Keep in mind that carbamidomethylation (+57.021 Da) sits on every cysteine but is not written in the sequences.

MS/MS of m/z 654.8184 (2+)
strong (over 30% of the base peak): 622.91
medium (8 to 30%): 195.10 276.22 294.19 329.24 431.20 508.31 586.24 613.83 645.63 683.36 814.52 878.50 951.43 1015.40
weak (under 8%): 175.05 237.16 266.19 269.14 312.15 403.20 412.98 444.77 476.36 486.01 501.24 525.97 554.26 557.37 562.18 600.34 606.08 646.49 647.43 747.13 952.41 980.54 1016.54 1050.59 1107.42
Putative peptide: HGVHMM[+15.9949]VATPGR
Conf.: very strong
Chemical formula: C54H89N19O15S2
Theoretical neutral mass: 1307.6227 Da
Mass error: -0.3 ppm
Matched intensity: 44%
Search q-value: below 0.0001
Source protein: Probable ATP-dependent RNA helicase DDX41 (DDX41, Q9UJV9)
Residues the ladder does not order: A8-T9, P10-G11
Peaks accounted for: 175.05 = y1 | 195.10 = b2 | 266.19 = a3 | 276.22 = b3-18 | 294.19 = b3 | 312.15 = y3-17 | 329.24 = y3 | 403.20 = a4 | 431.20 = b4 | 501.24 = y5 | 508.31 = y9(2+) | 562.18 = b5 | 586.24 = y11(2+) | 600.34 = y6 | 645.63 = parent-18(2+) | 878.50 = y8 | 980.54 = b9 | 1015.40 = y9 | 1016.54 = y9 M+1

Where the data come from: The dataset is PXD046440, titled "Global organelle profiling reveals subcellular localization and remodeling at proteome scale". The study's record names Homo sapiens and Human coronavirus OC43. Native immunoprecipitation of endogenously tagged proteins from HEK293 cells, on-bead tryptic digestion; reverse-phase nanoLC (EasyNano 1200) coupled to Orbitrap Fusion Lumos. Sample details: strain: HEK293; material: cells. Protein cleavage by trypsin. For these measurements the instrument was Orbitrap Fusion Lumos and fragmentation was done by HCD. MS2 resolution: low (0.5 m/z tolerance).